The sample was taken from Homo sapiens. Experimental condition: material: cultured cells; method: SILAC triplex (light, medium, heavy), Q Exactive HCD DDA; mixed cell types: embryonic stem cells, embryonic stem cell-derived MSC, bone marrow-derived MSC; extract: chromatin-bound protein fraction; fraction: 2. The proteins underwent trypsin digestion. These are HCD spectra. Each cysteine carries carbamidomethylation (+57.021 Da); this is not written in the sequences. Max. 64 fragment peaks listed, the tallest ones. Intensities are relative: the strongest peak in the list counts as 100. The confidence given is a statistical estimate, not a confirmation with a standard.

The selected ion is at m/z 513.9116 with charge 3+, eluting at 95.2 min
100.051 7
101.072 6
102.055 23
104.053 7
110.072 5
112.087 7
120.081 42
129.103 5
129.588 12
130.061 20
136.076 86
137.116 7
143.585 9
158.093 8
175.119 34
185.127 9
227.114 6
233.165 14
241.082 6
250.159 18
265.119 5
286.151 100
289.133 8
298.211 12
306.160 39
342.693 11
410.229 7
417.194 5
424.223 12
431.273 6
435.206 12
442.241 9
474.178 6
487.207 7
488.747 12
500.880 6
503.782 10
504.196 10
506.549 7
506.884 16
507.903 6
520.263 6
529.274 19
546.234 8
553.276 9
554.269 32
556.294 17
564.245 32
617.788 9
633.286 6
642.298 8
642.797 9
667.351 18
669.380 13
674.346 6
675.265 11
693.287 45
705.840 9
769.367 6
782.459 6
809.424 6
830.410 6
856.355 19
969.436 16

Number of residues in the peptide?
It contains 12 residues.

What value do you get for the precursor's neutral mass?
1538.713 Da, from (m/z − 1.00728) × 3.

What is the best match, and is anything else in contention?
(ac)-SRLGDLYEEEMR
Estimated confidence: 0.90

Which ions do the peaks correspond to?
102.055: a1
104.053: imm M
112.087: imm R-NH3
136.076: imm Y
158.093: y1-NH3
175.119: y1
286.151: b2
289.133: y2-NH3
306.160: y2
342.693: b6++
417.194: y3-H2O
424.223: b7++
435.206: y3
442.241: internal RLGD
488.747: b8++
507.903: parent-H2O+++
546.234: y4-H2O
553.276: b5-H2O
564.245: y4
617.788: b10++
667.351: b6-NH3
693.287: y5
705.840: y11++
830.410: b7-NH3
856.355: y6
969.436: y7

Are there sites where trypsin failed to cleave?
missed=1; after R2.

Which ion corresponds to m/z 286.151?
The ion at m/z 286.151 is b2, corresponding to the first 2 residues (SR), charge 1+.